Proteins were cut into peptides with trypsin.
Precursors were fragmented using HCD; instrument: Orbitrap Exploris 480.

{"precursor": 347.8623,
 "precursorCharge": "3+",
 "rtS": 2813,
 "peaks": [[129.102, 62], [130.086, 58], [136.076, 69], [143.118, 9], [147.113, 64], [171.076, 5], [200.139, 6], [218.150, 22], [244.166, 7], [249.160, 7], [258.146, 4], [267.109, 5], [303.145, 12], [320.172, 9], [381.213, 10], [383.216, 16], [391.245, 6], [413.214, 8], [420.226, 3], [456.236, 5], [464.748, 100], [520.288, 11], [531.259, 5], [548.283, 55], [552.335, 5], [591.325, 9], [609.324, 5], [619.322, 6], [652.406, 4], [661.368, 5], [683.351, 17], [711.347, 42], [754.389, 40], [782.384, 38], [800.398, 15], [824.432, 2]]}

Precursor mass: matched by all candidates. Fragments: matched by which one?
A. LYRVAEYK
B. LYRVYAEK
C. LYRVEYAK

C fits best.

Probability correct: 99%
Fragment matches: 129.102 -> y1-H2O; 130.086 -> y1-NH3; 136.076 -> imm(Y); 147.113 -> y1; 200.139 -> y2-H2O; 218.150 -> y2; 249.160 -> a2; 320.172 -> int. YR; 381.213 -> y3; 383.216 -> y6(2+); 456.236 -> y7-NH3(2+); 464.748 -> y7(2+); 548.283 -> int. YRVE; 609.324 -> y5; 661.368 -> b5; 824.432 -> b6